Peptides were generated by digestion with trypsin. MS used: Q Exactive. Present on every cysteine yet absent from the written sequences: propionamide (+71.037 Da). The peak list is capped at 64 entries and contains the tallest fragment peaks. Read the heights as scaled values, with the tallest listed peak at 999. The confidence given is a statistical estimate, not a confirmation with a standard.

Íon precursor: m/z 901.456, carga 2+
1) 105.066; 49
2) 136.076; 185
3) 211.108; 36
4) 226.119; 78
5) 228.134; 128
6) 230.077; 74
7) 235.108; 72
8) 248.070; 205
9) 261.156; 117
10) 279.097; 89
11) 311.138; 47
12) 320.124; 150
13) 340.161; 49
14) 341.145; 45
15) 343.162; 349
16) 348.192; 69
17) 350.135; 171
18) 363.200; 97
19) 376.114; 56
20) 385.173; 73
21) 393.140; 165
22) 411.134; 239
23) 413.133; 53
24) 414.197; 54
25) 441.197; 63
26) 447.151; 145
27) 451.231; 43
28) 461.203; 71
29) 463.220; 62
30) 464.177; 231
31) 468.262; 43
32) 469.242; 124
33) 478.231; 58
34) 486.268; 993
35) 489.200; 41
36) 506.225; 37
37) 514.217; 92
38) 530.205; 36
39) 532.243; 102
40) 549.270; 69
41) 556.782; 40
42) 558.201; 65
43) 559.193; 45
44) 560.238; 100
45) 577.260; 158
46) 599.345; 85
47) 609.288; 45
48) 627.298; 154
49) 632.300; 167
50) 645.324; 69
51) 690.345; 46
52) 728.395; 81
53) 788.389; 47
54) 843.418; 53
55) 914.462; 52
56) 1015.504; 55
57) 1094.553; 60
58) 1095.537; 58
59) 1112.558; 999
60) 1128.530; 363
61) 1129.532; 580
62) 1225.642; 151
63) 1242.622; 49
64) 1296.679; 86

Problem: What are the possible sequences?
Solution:
#1 LNDYALPTADELPQNK (confidence 99%)

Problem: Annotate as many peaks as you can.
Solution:
  136.08 imm(Y)
  211.11 b2-NH3
  226.12 internal PQ
  228.13 b2
  230.08 internal ND
  235.11 internal YA
  261.16 y2
  279.10 internal DY
  340.16 internal PQN
  343.16 b3
  348.19 internal YAL
  350.14 internal DYA
  385.17 internal PTAD
  393.14 internal NDY
  463.22 internal DYAL
  464.18 internal NDYA
  469.24 y4-NH3
  478.23 a4
  486.27 y4
  489.20 b4-NH3
  506.23 b4
  514.22 internal PTADE
  549.27 a5
  556.78 y10²⁺
  560.24 b5-NH3
  577.26 b5
  599.35 y5
  627.30 internal PTADEL
  690.35 b6
  728.40 y6
  843.42 y7
  914.46 y8
  1015.50 y9
  1094.55 y10-H2O
  1095.54 y10-NH3
  1112.56 y10
  1225.64 y11
  1296.68 y12

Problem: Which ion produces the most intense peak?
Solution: m/z: 1112.558 | Ion: y10 | Description: the last 10 residues (PTADELPQNK), charge 1+

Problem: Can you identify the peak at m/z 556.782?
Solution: The peak at m/z 556.782 is assigned to y10²⁺, which represents the last 10 residues (PTADELPQNK), charge 2+.

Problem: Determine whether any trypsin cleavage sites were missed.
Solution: Zero missed sites.

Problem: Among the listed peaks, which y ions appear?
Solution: y2, y4, y5, y6, y7, y8, y9, y10, y11 and y12.